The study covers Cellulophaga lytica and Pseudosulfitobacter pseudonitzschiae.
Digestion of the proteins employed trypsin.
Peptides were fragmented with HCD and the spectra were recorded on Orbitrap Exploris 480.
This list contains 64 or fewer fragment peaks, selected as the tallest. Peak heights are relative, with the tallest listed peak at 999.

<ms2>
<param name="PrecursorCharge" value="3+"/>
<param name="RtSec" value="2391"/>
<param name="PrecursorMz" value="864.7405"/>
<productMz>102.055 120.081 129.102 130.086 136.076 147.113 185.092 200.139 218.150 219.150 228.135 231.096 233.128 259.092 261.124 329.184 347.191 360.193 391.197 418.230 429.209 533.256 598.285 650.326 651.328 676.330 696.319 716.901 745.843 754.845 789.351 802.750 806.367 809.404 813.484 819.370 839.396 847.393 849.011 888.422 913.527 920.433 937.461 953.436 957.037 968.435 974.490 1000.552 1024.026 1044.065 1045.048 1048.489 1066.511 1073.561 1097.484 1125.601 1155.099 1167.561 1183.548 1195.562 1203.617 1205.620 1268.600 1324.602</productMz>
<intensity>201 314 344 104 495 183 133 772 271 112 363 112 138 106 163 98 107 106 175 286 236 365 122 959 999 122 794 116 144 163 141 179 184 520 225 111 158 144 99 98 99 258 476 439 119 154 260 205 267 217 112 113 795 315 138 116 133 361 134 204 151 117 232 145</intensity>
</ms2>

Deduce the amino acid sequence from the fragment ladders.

The 3+ precursor at m/z 864.7405 corresponds to a neutral mass of 2591.200 Da.

Reading the y ions from the C-terminus, with water plus a proton (19.018) as the start:
y1 147.113: +128.095 = K
y2 218.150: +71.037 = A
y3 347.191: +129.041 = E
y4 418.230: +71.039 = A
y5 533.256: +115.026 = D
y6 696.319: +163.063 = Y
y7 809.404: +113.085 = L/I
y8 937.461: +128.057 = Q
y10 1167.561: +230.100 = a mass that would fit E + T, or M + V
y11 1268.600: +101.039 = T
Last y ion to whole peptide (MH+): 1323.61 = a gap (residues unknown)

b fragments, read from the N-terminus, starting with one proton (1.007):
b2 228.135: +227.128 = a mass that would fit A + R, or L/I + N, or Q + V
b3 391.197: +163.062 = Y
b? 806.367: +415.170 = a gap (residues unknown)
b? 953.436: +147.069 = F
b? 1066.511: +113.075 = L/I
b? 1195.562: +129.051 = E
b? 1324.602: +129.040 = E

These steps get as far as [227.128]Y[415.170]FLEET[230.100]QLYDAEAK, leaving the gaps open. Mass does not tell L from I, so L stands for either.

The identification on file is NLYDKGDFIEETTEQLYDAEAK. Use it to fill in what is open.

227.128 = NL (calculated 227.127)
415.170 = DKGD (calculated 415.170)
230.100 = TE (calculated 230.090)
Total: 2591.192 Da calculated, 2591.200 Da from the precursor.

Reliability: confident, 99%
Ions assigned: 102.06 [immonium E]; 120.08 [immonium F]; 129.10 [y1-H2O]; 130.09 [y1-NH3]; 136.08 [immonium Y]; 147.11 [y1]; 200.14 [a2]; 218.15 [y2]; 228.14 [b2]; 231.10 [int(ET)]; 259.09 [int(EE)]; 329.18 [y3-H2O]; 347.19 [y3]; 391.20 [b3]; 418.23 [y4]; 533.26 [y5]; 598.29 [b10^2+]; 696.32 [y6]; 754.85 [b13-H2O^2+]; 806.37 [b7]; 809.40 [y7]; 819.37 [b14-H2O^2+]; 920.43 [y8-NH3]; 937.46 [y8]; 953.44 [b8]; 1066.51 [b9]; 1167.56 [y10]; 1195.56 [b10]; 1268.60 [y11]; 1324.60 [b11]